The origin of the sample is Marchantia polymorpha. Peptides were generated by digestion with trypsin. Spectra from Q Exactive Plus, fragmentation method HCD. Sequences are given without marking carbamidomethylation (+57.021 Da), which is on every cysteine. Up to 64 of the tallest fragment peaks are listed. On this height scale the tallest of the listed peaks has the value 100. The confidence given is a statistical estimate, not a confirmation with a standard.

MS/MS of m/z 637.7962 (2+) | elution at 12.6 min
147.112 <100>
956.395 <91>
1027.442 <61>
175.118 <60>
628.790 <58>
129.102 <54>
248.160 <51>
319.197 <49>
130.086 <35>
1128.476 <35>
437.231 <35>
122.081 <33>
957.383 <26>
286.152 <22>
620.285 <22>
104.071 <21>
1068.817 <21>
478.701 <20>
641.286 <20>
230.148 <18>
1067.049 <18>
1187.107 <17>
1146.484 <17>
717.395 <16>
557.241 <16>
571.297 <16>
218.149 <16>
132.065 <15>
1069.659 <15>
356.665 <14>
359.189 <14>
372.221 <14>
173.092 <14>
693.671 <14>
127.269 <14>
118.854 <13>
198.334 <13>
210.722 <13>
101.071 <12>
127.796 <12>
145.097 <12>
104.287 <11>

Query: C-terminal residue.
K (lysine).

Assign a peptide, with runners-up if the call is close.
{"REPEEAEDATK": "99%"}

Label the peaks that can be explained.
147.112 is y1 | 248.160 is y2 | 319.197 is y3 | 286.152 is b2 | 641.286 is b5 | 356.665 is b6(2+) | 956.395 is b8 | 478.701 is b8(2+) | 1027.442 is b9 | 1128.476 is b10 | 129.102 is y1-H2O | 130.086 is y1-NH3 | 230.148 is y2-H2O | 628.790 is precursor-H2O(2+) | 145.097 is internal AT-CO | 173.092 is internal AT